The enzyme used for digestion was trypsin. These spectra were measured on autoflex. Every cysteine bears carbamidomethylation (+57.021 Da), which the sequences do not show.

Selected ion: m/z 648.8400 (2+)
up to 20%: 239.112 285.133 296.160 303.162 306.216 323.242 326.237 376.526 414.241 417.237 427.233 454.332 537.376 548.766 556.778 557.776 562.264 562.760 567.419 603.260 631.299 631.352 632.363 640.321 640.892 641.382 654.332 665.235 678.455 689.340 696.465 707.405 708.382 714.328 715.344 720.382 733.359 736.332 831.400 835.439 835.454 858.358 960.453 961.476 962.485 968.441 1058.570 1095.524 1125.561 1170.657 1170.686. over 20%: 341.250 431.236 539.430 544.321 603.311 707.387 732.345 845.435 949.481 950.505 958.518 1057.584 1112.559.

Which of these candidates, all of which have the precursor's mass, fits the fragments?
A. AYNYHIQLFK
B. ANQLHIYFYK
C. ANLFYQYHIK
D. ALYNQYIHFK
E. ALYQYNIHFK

(D)

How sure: 0.99
Interpreted peaks: 949.481 = y7; 431.236 = y3; 707.387 = y5; 544.321 = y4; 1112.559 = y8; 1095.524 = y8-NH3; 835.439 = y6; 736.332 = b6-NH3; 556.778 = y8++; 640.321 = parent-NH3++